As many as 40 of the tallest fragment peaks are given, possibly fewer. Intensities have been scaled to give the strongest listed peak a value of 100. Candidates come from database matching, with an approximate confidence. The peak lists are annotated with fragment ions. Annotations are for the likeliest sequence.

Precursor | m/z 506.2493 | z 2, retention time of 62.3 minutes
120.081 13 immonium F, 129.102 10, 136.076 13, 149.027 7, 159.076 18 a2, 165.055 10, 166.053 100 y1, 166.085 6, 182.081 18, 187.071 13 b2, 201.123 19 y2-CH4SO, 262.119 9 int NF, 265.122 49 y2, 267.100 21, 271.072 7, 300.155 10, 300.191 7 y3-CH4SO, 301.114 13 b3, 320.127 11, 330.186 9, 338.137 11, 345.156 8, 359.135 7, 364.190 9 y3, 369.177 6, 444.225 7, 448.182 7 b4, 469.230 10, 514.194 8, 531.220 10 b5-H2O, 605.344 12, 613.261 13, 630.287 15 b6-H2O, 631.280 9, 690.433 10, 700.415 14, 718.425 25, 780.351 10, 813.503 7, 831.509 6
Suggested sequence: DANFTVVVM(ox), secure, 99%
Modifications: oxidation on M9 | Mass error: +9.6 ppm | Cleavages seen: 6 of 8 | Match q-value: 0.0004 | Source protein: Nucleolar protein 11 (NOL11, Q9H8H0) | Residues: 655-663 | Organism: Homo sapiens

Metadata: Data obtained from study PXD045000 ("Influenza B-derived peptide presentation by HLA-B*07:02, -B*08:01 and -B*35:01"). This one is from Homo sapiens. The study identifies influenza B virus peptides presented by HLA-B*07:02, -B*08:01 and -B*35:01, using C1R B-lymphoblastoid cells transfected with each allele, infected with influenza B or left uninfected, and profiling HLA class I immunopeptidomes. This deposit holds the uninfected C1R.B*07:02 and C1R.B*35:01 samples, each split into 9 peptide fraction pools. The sample: strain: C1R.B*35:01; material: B-lymphoblastoid cells; genotype: transfected with HLA-B*35:01; treatment: uninfected; extract: HLA class I peptides immunopurified with W6/32 antibody; fraction: pool 5. Protease: none. The instrument in this experiment was Q Exactive.